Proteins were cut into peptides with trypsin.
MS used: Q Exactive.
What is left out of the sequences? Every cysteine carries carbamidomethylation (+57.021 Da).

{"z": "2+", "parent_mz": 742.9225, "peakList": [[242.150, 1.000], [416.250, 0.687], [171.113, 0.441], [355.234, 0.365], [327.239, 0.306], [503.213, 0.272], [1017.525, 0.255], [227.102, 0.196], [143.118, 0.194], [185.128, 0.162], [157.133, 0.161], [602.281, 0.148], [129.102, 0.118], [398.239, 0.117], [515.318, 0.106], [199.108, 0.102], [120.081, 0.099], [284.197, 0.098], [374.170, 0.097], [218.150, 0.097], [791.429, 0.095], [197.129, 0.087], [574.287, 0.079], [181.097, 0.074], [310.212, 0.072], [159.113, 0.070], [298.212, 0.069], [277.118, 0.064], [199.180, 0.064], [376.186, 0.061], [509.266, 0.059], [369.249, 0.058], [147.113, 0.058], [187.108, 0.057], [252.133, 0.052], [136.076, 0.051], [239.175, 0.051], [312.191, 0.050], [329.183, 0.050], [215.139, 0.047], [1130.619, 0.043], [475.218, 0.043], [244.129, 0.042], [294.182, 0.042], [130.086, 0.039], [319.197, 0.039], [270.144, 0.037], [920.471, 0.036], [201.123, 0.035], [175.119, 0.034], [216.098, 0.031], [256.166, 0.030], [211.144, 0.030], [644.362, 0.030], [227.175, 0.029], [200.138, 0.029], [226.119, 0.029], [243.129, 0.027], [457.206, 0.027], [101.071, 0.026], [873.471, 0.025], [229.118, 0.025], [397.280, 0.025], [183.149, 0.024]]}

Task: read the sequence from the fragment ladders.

From precursor m/z 742.9225 and charge 2+, the neutral mass comes to 1483.830 Da.

y ions read from the C-terminal end; the starting point is water plus a proton (19.018):
y1 147.113: +128.095 = K
y2 218.150: +71.037 = A
y3 319.197: +101.047 = T
y4 416.250: +97.053 = P
y5 515.318: +99.068 = V
y6 644.362: +129.044 = E
y7 791.429: +147.067 = F
y8 920.471: +129.042 = E
y9 1017.525: +97.054 = P
y10 1130.619: +113.094 = L/I
MH+ minus the last y ion: 354.22 = a gap, left open

Starting from a proton (1.007), the b series reads from the N-terminus:
b2 171.113: +170.106 = a gap (could be A + V, or G + L/I, in either order)
b3 242.150: +71.037 = A
b4 355.234: +113.084 = L/I

Partial sequence: <gap 170.106>ALLPEFEVPTAK. L = Leu or Ile.

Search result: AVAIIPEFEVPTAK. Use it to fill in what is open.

170.106 Da is AV, whose residues add up to 170.106.
Peptide mass: 1483.829 Da (calculated).

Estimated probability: 99%
Ion assignments: 242.150 (b3), 416.250 (y4), 171.113 (b2), 355.234 (b4), 327.239 (a4), 503.213 (internal-PEFE), 1017.525 (y9), 227.102 (internal-PE), 143.118 (a2), 185.128 (internal-AI), 157.133 (internal-AI-CO), 602.281 (internal-PEFEV), 129.102 (y1-H2O), 398.239 (y4-H2O), 515.318 (y5), 199.108 (internal-PT), 120.081 (imm(F)), 284.197 (internal-VAI), 374.170 (internal-PEF), 218.150 (y2), 791.429 (y7), 197.129 (internal-VP), 181.097 (internal-PT-H2O), 298.212 (internal-AII), 277.118 (internal-EF), 199.180 (internal-II-CO), 376.186 (internal-FEV), 509.266 (y9++), 147.113 (y1), 252.133 (internal-PTA-H2O), 1130.619 (y10), 130.086 (y1-NH3), 319.197 (y3), 270.144 (internal-PTA), 920.471 (y8), 201.123 (y2-NH3), 211.144 (internal-IP), 644.362 (y6), 227.175 (internal-II), 200.138 (y2-H2O), 229.118 (internal-EV), 397.280 (internal-VAII), 183.149 (internal-IP-CO)